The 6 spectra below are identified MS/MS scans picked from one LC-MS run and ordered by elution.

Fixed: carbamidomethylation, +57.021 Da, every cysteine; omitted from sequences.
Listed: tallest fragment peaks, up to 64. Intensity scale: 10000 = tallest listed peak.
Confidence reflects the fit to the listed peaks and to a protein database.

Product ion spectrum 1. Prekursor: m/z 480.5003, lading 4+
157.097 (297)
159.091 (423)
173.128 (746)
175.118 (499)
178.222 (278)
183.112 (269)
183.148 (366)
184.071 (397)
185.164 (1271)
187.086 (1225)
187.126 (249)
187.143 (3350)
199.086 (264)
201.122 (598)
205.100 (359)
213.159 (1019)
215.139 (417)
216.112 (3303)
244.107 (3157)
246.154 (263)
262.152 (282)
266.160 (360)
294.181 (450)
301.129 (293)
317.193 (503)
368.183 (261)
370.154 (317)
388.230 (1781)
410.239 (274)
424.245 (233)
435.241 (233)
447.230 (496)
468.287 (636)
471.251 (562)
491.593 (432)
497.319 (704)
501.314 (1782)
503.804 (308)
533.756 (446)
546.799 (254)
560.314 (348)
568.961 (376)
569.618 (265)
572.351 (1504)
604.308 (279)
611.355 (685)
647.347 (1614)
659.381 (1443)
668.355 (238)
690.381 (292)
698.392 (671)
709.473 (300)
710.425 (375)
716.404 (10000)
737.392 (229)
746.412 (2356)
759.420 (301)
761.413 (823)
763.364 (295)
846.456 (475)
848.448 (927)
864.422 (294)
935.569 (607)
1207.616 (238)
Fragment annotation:
  294.181 y2 +FK
  611.355 y5 +GFI
  710.425 y6 +V
  424.245 y7^2 +H
  546.799 y10^2 +STG
  1207.616 y11 +D
  604.308 y11^2
  668.355 y12^2 +K
  491.593 y13^3 +H
  568.961 y15^3 +TM
  215.139 b2 +TI
  447.230 b4 +TM
  187.143 a2
Candidates, best first:
- TITMHKDSTGHVGFIFK, highly likely
Monoisotopic mass: 1917.9771 Da | Residues whose order the peaks leave open: T1-I2, T3-M4, S8-G10, G13-I15, F16-K17
Likely interfering peptide: GWGSALAAAR/2 at m/z 480.26, with y1 175.118, b2 244.107, y2 246.154, b3 301.129, y3 317.193, y4 388.230, y5 501.314, y6 572.351, y7 659.381, y8 716.404

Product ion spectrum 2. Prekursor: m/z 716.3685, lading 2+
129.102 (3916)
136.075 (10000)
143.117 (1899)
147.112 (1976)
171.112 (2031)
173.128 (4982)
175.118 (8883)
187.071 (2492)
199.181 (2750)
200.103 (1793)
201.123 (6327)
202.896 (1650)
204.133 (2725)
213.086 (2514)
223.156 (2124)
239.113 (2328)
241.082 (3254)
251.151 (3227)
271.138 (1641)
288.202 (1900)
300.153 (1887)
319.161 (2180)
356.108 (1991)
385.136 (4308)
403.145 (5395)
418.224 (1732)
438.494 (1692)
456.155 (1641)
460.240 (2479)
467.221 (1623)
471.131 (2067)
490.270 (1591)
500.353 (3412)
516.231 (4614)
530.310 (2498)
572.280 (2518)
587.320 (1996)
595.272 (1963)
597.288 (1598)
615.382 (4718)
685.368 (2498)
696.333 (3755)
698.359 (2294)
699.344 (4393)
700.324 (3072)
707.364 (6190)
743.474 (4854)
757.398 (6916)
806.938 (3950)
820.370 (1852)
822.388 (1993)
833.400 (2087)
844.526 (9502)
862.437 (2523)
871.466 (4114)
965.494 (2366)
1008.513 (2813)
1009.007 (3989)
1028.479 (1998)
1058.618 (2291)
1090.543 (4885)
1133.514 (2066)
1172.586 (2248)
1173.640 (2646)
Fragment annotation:
  175.118 y1 +R
  288.202 y2 +L
  500.353 y4 +IV
  615.382 y5 +D
  743.474 y6 +K
  844.526 y7 +T
  1058.618 y9 +DV
  1173.640 y10 +D
  587.320 y10^2
  241.082 b2-H2O
  356.108 b3-H2O
  471.131 b4-H2O
  707.364 precursor-H2O^2
Candidates, best first:
- EEDDVTKDIVLR, almost certain
Monoisotopic mass: 1430.7253 Da | Residues whose order the peaks leave open: D4-V5, I9-V10

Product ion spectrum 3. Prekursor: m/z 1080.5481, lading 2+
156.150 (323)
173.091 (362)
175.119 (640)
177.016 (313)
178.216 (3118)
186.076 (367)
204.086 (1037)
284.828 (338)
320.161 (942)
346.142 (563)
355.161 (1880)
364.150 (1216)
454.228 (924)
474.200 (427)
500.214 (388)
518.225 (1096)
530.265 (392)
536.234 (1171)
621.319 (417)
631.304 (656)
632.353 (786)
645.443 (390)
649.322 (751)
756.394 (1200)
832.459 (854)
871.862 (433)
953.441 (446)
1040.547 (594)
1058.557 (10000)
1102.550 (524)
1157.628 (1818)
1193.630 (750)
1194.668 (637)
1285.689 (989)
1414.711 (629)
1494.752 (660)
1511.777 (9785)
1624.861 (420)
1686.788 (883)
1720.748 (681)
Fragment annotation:
  175.119 y1 +R
  632.353 y5
  832.459 y7 +SI
  1058.557 y9 +PE
  1157.628 y10 +V
  1285.689 y11 +Q
  1414.711 y12 +E
  1511.777 y13 +P
  756.394 y13^2
  1624.861 y14 +L
  173.091 b2 +TA
  320.161 b3 +F
  536.234 b5 +TD
  649.322 b6 +L
  1102.550 b10
  1040.547 y9-H2O
  1494.752 y13-NH3
  518.225 b5-H2O
  631.304 b6-H2O
  621.319 a6
  346.142 int(FTD-H2O)
  355.161 int(PEQ)
  364.150 int(FTD)
  454.228 int(PEQV)
Candidates, best first:
- TAFTDLPEQVPESISNQKR, almost certain
Monoisotopic mass: 2159.0859 Da | Residues whose order the peaks leave open: T1-A2, T4-D5, P11-E12, S13-I14, S15-K18

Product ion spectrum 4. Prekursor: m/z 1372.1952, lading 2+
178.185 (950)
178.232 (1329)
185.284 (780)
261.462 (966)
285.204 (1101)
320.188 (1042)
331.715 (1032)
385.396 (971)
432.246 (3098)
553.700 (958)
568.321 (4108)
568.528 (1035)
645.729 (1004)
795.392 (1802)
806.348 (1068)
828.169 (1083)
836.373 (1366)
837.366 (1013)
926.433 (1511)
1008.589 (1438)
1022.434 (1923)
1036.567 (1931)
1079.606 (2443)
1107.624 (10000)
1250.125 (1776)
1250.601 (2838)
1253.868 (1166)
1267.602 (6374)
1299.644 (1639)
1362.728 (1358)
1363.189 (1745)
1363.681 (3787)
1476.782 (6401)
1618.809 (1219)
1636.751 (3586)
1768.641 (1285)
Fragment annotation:
  432.246 y4
  795.392 y7 +TFD
  926.433 y8 +M
  1267.602 y11 +PPF
  1636.751 y15
  285.204 b2 +RK
  568.321 b5 +PAD
  1107.624 b10
  1362.728 b13 +PGT
  1476.782 b14 +N
  1250.601 y11-NH3
  1363.189 precursor-H2O^2
  1363.681 precursor-NH3^2
Candidates, best first:
- RKPADLQNLAPGTNPPFMTFDGEVK, highly likely
Monoisotopic mass: 2742.3799 Da | Residues whose order the peaks leave open: R1-K2, P3-D5, L6-A10, P11-T13, P15-F17, T19-D21, G22-K25

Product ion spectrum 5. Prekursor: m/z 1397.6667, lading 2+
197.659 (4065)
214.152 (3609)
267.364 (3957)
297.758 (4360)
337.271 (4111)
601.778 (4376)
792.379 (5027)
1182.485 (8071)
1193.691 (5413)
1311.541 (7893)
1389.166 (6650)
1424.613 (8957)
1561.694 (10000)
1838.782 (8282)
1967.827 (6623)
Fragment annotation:
  792.379 y6
  1182.485 y9 +CTE
  1311.541 y10 +E
  1424.613 y11 +L
  1561.694 y12 +H
  1838.782 y14 +NY
  1389.166 precursor-NH3^2
Candidates, best first:
- AALTSALSIQNYHLECTETQAWMR, highly likely
Monoisotopic mass: 2793.3214 Da | Residues whose order the peaks leave open: A1-Q10, N11-Y12, C16-E18, T19-R24

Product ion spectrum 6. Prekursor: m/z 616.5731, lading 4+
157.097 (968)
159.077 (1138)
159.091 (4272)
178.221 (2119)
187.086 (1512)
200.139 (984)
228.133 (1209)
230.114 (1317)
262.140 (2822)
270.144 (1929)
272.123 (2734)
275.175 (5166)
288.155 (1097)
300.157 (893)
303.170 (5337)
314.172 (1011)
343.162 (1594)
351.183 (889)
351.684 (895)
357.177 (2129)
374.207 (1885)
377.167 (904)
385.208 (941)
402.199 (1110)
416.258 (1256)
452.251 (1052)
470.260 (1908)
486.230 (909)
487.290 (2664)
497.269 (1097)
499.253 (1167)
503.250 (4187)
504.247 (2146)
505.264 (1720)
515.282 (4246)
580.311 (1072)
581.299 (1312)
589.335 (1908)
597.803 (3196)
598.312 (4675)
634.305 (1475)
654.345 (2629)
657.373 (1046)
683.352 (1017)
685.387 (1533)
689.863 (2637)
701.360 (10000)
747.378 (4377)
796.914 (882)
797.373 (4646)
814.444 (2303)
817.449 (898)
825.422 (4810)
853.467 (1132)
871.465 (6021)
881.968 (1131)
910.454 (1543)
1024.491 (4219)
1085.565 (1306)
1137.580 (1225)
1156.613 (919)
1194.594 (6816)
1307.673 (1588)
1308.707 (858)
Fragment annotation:
  262.140 y2 +DK
  377.167 y3 +D
  505.264 y4 +K
  634.305 y5 +E
  797.373 y6 +Y
  910.454 y7 +I
  1024.491 y8 +N
  1137.580 y9 +L
  1194.594 y10 +G
  597.803 y10^2
  1307.673 y11 +L
  654.345 y11^2
  689.863 y12^2 +A
  747.378 y13^2 +D
  796.914 y14^2 +V
  825.422 y15^2 +G
  881.968 y16^2 +L
  402.199 b4
  515.282 b5 +L
  701.360 b6 +W
  351.183 b6^2
  814.444 b7 +L
  871.465 b8 +G
  1085.565 b10 +VD
  1156.613 b11 +A
  270.144 b3-NH3
  497.269 b5-H2O
  683.352 b6-H2O
  853.467 b8-H2O
  1308.707 b13-H2O
  487.290 a5
  157.097 int(GV)
  159.077 int(GT)
  200.139 int(LN-CO)
  228.133 int(LN)
  272.123 int(GVD)
  300.157 int(DAL)
  343.162 int(GVDA)
  357.177 int(DALG)
  385.208 int(LGVD)
  159.091 immonium W
Candidates, best first:
- KGTDLWLGVDALGLNIYEKDDK, almost certain
Monoisotopic mass: 2462.2693 Da | Residues whose order the peaks leave open: K1-D4, D21-K22

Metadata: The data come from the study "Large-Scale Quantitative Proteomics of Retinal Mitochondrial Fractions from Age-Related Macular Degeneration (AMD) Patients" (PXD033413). organism=Homo sapiens. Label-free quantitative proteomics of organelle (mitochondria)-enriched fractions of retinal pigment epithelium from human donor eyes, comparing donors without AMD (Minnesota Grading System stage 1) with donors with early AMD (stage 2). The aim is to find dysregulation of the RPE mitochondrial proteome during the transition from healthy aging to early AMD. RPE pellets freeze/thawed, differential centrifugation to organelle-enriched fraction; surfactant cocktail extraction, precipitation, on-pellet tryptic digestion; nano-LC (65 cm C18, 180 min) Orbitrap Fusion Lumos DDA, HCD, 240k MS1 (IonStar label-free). Recorded for this sample: material: retinal pigment epithelium, organelle-enriched fraction; clinical group: no AMD (Minnesota Grading System stage 1). The protein sample was treated with trypsin for digestion. MS instrument: Orbitrap Fusion Lumos.